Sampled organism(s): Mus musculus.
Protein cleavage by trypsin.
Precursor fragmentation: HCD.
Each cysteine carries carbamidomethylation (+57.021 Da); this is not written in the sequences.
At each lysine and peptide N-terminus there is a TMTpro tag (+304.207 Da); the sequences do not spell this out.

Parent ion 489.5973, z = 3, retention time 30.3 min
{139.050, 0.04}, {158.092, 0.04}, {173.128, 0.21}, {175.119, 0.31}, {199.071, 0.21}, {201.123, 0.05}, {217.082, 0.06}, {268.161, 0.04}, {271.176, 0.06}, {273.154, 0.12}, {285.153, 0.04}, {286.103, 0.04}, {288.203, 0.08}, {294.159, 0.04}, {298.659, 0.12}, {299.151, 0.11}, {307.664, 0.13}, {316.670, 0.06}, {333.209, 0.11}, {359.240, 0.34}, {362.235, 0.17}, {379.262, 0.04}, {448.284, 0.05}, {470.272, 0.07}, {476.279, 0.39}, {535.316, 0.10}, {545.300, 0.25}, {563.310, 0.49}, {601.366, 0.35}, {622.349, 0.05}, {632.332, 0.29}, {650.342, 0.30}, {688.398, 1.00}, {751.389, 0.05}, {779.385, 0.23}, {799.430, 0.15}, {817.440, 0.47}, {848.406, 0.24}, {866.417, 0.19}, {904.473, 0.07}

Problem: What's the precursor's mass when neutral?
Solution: 1465.770 Da, the result of (m/z minus 1.00728) times 3.

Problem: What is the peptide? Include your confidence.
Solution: GNSSESIEAIR (0.99)

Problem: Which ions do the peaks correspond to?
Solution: y1-NH3 158.09; int. SI-CO 173.13; y1 175.12; int. SE-H2O 199.07; int. SI 201.12; int. SE 217.08; y2-NH3 271.18; y2 288.20; y3 359.24; b1 362.24; a2 448.28; y4-H2O 470.27; b2 476.28; a3 535.32; b3-H2O 545.30; b3 563.31; y5 601.37; a4 622.35; b4-H2O 632.33; b4 650.34; y6 688.40; a5 751.39; b5 779.39; y7-H2O 799.43; y7 817.44; b6-H2O 848.41; b6 866.42; y8 904.47

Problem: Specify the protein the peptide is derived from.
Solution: Dynamin-like GTPase OPA1, mitochondrial (Opa1, P58281), residues 506 to 516 (other genes whose proteins hold it: 1).

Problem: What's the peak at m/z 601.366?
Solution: m/z 601.366 is labelled y5, which refers to the last 5 residues (IEAIR), charge 1+.

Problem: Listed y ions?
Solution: y1, y2, y3, y5, y6, y7 and y8.